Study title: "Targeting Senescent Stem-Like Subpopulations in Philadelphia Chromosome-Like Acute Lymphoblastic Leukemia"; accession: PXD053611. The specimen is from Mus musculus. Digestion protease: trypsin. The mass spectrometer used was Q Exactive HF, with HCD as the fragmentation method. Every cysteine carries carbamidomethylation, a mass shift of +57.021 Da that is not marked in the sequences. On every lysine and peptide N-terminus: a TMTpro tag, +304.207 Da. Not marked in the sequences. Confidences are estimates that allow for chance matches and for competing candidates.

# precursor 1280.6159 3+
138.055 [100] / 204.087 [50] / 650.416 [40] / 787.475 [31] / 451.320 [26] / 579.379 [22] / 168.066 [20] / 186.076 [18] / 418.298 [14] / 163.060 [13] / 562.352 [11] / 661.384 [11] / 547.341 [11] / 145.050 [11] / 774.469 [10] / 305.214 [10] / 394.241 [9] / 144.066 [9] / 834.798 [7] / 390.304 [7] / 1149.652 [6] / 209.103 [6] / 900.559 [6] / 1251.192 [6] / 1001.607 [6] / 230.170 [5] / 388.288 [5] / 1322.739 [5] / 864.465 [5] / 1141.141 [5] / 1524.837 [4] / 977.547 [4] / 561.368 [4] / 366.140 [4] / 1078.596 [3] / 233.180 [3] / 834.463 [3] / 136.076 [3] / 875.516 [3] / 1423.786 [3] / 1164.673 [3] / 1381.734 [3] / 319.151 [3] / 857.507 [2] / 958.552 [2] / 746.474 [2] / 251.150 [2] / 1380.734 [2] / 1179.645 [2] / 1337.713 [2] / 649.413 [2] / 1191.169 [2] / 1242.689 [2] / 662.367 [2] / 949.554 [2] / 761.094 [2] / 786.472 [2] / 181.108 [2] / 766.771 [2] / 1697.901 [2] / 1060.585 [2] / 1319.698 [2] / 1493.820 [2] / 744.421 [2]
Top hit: LEN[+1540.5285]ITTGTYTIHAQK picked at isotope +1 (very likely)
Mods: an N-glycan of composition HexNAc2Hex7 on N3; Elemental formula: C148[13C]14H266N24[15N]4O76; Calculated monoisotopic mass: 3837.8162 Da; Matched intensity: 86%; Protein match: BOS complex subunit NOMO1 (Nomo1, Q6GQT9); Protein's organism: Mus musculus; Observed mass: 3838.826 Da (M+1 peak); Stretches of unproven order: G7-T8
Peaks accounted for:
oxonium HexNAc fragment 138.055
oxonium HexNAc 204.087
y3 650.416
y4 787.475
y1 451.320
y2 579.379
oxonium HexNAc-2H2O 168.066
oxonium HexNAc-H2O 186.076
b1 418.298
y2-NH3 562.352
b3 661.384
b2 547.341
b4 774.469
intact tag 305.214
y4^2 394.241
oxonium HexNAc fragment 144.066
Y1^3 M+1 834.798
a1 390.304
Y0^2 1149.652
internal HA 209.103
y5 900.559
Y1^2 1251.192
y6 1001.607
y9 1322.739
y11 1524.837
y2-H2O 561.368
oxonium HexHexNAc 366.140
Y1^3 834.463
immonium Y 136.076
b5 875.516
y10 1423.786
y7 1164.673
b10-H2O M+1 1381.734
b5-H2O 857.507
b6-H2O 958.552
a4 746.474
internal IH 251.150
b10-H2O 1380.734
internal HA-CO 181.108
Y0^3 766.771
b11-H2O 1493.820